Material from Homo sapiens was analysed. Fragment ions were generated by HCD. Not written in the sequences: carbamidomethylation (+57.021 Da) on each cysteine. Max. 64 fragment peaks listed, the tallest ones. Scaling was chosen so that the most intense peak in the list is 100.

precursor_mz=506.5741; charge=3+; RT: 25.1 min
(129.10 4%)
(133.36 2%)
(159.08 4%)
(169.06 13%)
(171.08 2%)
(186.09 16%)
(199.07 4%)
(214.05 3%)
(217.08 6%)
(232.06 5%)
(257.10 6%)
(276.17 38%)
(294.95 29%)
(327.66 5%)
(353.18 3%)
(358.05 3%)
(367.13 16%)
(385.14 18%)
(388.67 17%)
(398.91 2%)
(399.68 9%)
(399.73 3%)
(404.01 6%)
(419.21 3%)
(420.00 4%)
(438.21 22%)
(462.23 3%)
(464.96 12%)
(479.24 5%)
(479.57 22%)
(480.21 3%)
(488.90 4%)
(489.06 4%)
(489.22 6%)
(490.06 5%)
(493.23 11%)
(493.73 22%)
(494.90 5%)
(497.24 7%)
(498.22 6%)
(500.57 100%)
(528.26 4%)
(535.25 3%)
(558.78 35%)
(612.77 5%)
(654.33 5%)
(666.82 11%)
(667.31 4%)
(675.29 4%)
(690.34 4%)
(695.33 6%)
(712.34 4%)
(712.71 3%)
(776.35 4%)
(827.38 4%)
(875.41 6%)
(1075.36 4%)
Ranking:
1. QGSELQVTM(ox)HDTR (99%)
PTMs: oxidation on M9
Elemental formula: C60H100N20O24S
Explained intensity: 63%
Source protein: Basal cell adhesion molecule (BCAM, P50895)
Location: 84-96
Protein's organism: Homo sapiens
Measured neutral mass: 1516.700 Da
Residues whose order the peaks leave open: S3-E4, L5-Q6, H10-D11, T12-R13
Fragment assignments:
- 169.06: b2-NH3
- 186.09: b2
- 199.07: internal SE-H2O
- 217.08: internal SE
- 276.17: y2
- 385.14: b4-NH3
- 388.67: y6²⁺
- 438.21: y7²⁺
- 493.23: y8-H2O²⁺
- 493.73: y8-NH3²⁺
- 497.24: b5-H2O
- 498.22: b5-NH3
- 500.57: precursor-H2O³⁺
- 528.26: y4
- 558.78: y9²⁺
- 612.77: b11-H2O²⁺
- 666.82: y11²⁺
- 675.29: y5
- 695.33: y12²⁺
- 712.34: y6-CH4SO
- 875.41: y7